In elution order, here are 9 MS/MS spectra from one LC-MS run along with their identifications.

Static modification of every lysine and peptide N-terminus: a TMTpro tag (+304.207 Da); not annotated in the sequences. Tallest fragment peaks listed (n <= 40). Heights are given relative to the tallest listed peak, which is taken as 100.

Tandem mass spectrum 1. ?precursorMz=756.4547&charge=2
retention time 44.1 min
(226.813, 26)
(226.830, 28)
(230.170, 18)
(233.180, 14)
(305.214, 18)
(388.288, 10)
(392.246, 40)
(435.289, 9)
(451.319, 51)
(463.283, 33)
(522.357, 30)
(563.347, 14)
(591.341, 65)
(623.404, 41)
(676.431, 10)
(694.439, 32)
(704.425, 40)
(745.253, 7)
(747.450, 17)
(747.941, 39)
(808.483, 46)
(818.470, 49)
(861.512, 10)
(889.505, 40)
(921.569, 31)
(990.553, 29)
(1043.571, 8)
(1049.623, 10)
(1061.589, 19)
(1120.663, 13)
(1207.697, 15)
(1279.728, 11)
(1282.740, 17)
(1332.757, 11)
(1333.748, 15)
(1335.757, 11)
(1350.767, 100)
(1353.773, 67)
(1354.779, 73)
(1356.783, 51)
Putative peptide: SAQLNATAK
How sure: confident, 99%
Modified residues: only the fixed ones
Precursor mass error: -1.1 ppm
Order not shown by the fragments: none
Peak labels: b(3)+ at 591.341, y(1)+ at 451.319, b(5)+ at 818.470, y(5)+ at 808.483, y(3)+ at 623.404, b(6)+ at 889.505, b(4)+ at 704.425, b(1)+ at 392.246, precursor-NH3++ at 747.941, b(2)+ at 463.283, y(4)+ at 694.439, y(6)+ at 921.569, y(2)+ at 522.357, b(7)+ at 990.553, b(8)+ at 1061.589, cleaved tag at 305.214, precursor-H2O++ at 747.450, a(3)+ at 563.347, y(8)+ at 1120.663, y(4)-H2O+ at 676.431, y(7)+ at 1049.623, a(6)+ at 861.512, a(2)+ at 435.289, b(8)-H2O+ at 1043.571

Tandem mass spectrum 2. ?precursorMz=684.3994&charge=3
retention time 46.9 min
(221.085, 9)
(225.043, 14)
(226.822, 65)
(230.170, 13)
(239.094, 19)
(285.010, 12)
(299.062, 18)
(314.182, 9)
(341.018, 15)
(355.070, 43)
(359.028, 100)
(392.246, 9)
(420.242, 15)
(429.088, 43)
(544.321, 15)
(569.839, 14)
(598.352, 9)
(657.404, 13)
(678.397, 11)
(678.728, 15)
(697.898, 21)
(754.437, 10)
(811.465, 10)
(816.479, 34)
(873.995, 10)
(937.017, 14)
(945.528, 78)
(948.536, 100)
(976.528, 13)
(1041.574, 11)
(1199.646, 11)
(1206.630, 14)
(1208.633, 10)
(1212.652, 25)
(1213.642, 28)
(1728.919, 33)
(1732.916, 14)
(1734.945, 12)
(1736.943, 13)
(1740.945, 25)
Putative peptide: DKGTQGAQLGGVGVR
How sure: confident, 99%
Modified residues: only the fixed ones
Precursor mass error: -0.8 ppm
Order not shown by the fragments: G3-T4, A7-Q8, V12-R15
Peak labels: y(14)++ at 816.479, b(8)++ at 697.898, b(1)+ at 420.242, y(6)+ at 544.321, precursor-NH3+++ at 678.728, b(5)++ at 569.839, y(7)+ at 657.404, y(11)+ at 1041.574, y(13)+ at 1199.646, precursor-H2O+++ at 678.397, b(9)++ at 754.437, b(11)++ at 811.465, b(6)++ at 598.352, a(1)+ at 392.246, y(3)-NH3+ at 314.182

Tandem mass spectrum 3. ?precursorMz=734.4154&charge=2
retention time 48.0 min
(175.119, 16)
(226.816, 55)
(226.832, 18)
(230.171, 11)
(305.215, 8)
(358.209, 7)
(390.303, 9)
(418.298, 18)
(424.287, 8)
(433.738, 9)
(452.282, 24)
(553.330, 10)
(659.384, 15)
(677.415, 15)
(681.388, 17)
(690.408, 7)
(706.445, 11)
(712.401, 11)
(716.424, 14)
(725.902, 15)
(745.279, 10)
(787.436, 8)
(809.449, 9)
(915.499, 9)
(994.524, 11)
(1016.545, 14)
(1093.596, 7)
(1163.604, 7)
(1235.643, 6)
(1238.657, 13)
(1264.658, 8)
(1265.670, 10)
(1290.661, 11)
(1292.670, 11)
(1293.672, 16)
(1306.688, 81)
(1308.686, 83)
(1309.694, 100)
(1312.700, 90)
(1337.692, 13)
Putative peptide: FTQQGQVTVR
How sure: confident, 99%
Modified residues: only the fixed ones
Precursor mass error: -0.3 ppm
Order not shown by the fragments: G5-Q6, T8-V9
Peak labels: b(1)+ at 452.282, b(3)+ at 681.388, y(1)+ at 175.119, precursor-NH3++ at 725.902, y(6)+ at 659.384, y(9)+ at 1016.545, b(6)+ at 994.524, b(2)+ at 553.330, y(8)+ at 915.499, b(4)+ at 809.449, a(1)+ at 424.287, cleaved tag at 305.215, y(7)+ at 787.436, b(7)+ at 1093.596, y(3)-NH3+ at 358.209

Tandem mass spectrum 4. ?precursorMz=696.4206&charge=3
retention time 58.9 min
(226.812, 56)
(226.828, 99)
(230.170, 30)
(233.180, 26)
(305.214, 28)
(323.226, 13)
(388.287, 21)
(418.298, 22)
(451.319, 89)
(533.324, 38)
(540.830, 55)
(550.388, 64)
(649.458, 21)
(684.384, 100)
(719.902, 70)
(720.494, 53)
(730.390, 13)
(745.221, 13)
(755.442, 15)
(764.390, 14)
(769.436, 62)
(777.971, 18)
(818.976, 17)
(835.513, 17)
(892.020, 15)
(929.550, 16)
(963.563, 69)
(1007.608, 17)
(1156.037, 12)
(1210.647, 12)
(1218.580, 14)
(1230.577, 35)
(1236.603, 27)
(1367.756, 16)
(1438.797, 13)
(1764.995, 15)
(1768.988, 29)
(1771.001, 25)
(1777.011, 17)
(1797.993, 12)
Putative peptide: LDKDTADAVVK
How sure: probable, 95%
Modified residues: only the fixed ones
Precursor mass error: -2.7 ppm
Order not shown by the fragments: K3-D4, T5-A6
Peak labels: b(7)++ at 684.384, y(1)+ at 451.319, b(8)++ at 719.902, y(2)+ at 550.388, b(9)++ at 769.436, b(4)++ at 540.830, y(4)+ at 720.494, b(2)+ at 533.324, cleaved tag at 305.214, b(1)+ at 418.298, y(3)+ at 649.458, y(9)++ at 777.971, b(10)++ at 818.976, y(5)+ at 835.513, y(7)+ at 1007.608, b(7)+ at 1367.756, b(8)+ at 1438.797

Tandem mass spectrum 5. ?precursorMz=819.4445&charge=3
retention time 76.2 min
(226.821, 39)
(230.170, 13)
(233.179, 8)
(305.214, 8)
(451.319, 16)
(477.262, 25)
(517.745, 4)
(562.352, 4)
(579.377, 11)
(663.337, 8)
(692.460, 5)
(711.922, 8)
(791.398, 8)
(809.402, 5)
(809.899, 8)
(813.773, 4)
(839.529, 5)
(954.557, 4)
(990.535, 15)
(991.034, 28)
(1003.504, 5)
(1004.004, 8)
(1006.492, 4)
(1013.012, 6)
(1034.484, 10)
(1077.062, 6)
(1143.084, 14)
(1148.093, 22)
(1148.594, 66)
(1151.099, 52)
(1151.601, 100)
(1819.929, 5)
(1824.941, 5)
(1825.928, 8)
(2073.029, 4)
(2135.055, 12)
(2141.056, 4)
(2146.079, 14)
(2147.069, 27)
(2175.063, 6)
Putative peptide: GDWQNEVNVRDFIQK
How sure: confident, 99%
Modified residues: only the fixed ones
Precursor mass error: +0.5 ppm
Order not shown by the fragments: G1-D2, N5-E6, V7-R10
Peak labels: y(13)++ isotope at 991.034, b(2)+ at 477.262, y(1)+ at 451.319, y(13)++ at 990.535, y(2)+ at 579.377, b(6)+ at 1034.484, b(4)+ at 791.398, b(11)++ isotope at 809.899, b(14)++ isotope at 1004.004, cleaved tag at 305.214, y(9)++ at 711.922, b(3)+ at 663.337, y(4)+ at 839.529, y(3)+ at 692.460, b(11)++ at 809.402, b(14)++ at 1003.504, precursor-NH3+++ at 813.773, y(5)+ at 954.557, a(6)+ at 1006.492, y(2)-NH3+ at 562.352

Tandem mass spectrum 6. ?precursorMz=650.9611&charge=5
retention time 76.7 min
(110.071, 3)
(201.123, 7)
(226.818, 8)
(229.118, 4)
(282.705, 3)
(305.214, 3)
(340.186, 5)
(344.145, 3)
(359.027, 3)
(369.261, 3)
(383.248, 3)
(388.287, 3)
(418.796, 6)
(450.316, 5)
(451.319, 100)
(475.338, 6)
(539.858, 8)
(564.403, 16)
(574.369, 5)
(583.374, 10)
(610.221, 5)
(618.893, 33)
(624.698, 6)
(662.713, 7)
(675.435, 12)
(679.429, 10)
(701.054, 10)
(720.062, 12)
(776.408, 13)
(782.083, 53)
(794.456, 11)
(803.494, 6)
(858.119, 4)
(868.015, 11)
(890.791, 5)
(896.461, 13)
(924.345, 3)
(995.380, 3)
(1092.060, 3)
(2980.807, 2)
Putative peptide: KVLESAIANAEHNDGADIDDLK
How sure: confident, 99%
Modified residues: only the fixed ones
Precursor mass error: +0.9 ppm
Order not shown by the fragments: A8-A10, A16-D17
Peak labels: y(1)+ at 451.319, b(17)+++ at 782.083, b(6)++ at 618.893, y(2)+ at 564.403, b(20)+++ at 896.461, b(7)++ at 675.435, b(15)+++ at 720.062, b(11)++ at 868.015, y(4)+ at 794.456, b(14)+++ at 701.054, b(5)++ at 583.374, y(3)+ at 679.429, b(4)++ at 539.858, int. DI-CO at 201.123, b(13)+++ at 662.713, b(10)++ at 803.494, b(2)++ at 418.796, b(3)++ at 475.338, b(12)+++ at 624.698, b(5)-H2O++ at 574.369, int. DI at 229.118, b(19)+++ at 858.119, cleaved tag at 305.214, y(2)++ at 282.705, immonium H at 110.071, int. DID at 344.145, b(1)++ at 369.261

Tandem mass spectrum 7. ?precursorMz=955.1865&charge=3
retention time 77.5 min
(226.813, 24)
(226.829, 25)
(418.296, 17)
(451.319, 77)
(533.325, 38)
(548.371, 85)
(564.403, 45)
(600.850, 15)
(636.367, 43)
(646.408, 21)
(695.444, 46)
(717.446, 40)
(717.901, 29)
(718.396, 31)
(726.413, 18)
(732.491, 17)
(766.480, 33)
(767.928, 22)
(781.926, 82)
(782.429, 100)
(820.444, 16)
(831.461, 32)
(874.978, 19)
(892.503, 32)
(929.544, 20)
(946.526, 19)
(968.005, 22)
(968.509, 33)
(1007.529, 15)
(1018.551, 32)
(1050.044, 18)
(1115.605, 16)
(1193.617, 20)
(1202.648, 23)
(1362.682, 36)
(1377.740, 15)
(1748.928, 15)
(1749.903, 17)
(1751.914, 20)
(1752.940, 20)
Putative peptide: ERTELPIGAYQVSGEYAMIK
How sure: confident, 99%
Modified residues: only the fixed ones
Precursor mass error: -2.4 ppm
Order not shown by the fragments: E1-E4, L5-G8, G14-E15
Peak labels: b(11)++ isotope at 782.429, b(11)++ at 781.926, y(1)+ at 451.319, y(3)+ at 695.444, y(2)+ at 564.403, b(9)++ at 636.367, y(4)+ at 766.480, b(15)++ isotope at 968.509, b(12)++ at 831.461, b(10)++ isotope at 718.396, b(10)++ at 717.901, y(8)+ at 1202.648, b(15)++ at 968.005, y(5)+ at 929.544, b(13)++ at 874.978, b(4)+ at 820.444, y(7)+ at 1115.605, b(8)++ at 600.850

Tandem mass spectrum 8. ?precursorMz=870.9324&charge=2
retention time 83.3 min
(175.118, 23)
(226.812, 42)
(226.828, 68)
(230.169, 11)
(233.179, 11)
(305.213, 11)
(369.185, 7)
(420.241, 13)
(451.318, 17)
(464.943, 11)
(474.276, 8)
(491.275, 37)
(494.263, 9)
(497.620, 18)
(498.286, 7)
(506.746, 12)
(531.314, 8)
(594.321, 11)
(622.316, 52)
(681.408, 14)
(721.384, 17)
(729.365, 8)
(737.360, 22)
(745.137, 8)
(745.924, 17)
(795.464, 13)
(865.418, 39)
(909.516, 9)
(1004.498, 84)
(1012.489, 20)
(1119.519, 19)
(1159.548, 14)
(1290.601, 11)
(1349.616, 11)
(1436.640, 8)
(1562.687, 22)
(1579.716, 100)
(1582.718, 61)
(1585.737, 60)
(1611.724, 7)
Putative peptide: STEDQFFMYLR
How sure: confident, 99%
Modified residues: only the fixed ones
Precursor mass error: -0.6 ppm
Order not shown by the fragments: T2-E3, Y9-L10
Peak labels: y(7)+ at 1004.498, b(5)+ at 865.418, y(1)+ at 175.118, b(4)+ at 737.360, b(6)+ at 1012.489, y(8)+ at 1119.519, b(7)+ at 1159.548, y(10)+ at 1349.616, b(8)+ at 1290.601, cleaved tag at 305.213, b(9)-NH3+ at 1436.640, y(5)+ at 729.365

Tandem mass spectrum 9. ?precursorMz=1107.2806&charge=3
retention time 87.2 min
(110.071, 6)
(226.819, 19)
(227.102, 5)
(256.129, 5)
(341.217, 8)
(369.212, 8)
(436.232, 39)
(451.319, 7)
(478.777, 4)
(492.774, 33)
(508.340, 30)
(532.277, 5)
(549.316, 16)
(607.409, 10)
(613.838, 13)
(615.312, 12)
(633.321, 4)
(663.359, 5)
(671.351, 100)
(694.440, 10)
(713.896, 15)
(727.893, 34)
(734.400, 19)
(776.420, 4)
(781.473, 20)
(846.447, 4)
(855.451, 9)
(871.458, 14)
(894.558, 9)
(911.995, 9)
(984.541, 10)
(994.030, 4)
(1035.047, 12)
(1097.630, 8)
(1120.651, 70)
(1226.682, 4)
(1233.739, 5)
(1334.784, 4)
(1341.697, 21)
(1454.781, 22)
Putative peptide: GEATAHLIEDIPTGIYTIPEISSVGK
How sure: confident, 99%
Modified residues: only the fixed ones
Precursor mass error: -0.3 ppm
Order not shown by the fragments: G1-T4, T13-G14, P19-E20
Peak labels: b(10)++ at 671.351, y(8)+ at 1120.651, b(6)++ at 436.232, b(11)++ at 727.893, b(7)++ at 492.774, y(2)+ at 508.340, b(11)+ at 1454.781, b(10)+ at 1341.697, y(5)+ at 781.473, b(5)+ at 734.400, b(8)++ at 549.316, b(6)+ at 871.458, b(9)++ at 613.838, b(17)-H2O++ at 1035.047, y(4)+ at 694.440, b(7)+ at 984.541, y(3)+ at 607.409, b(14)++ at 855.451, b(15)++ at 911.995, y(6)+ at 894.558, b(8)+ at 1097.630, int. IPTG at 369.212, y(1)+ at 451.319, immonium H at 110.071, b(4)+ at 663.359, int. PE at 227.102, int. PTGIY at 532.277, int. PTG at 256.129, y(9)+ at 1233.739, int. PTGIYT at 633.321, b(14)-H2O++ at 846.447, y(10)+ at 1334.784, b(12)++ at 776.420

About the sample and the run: enzyme=trypsin. Acquisition instrument: Orbitrap Fusion Lumos.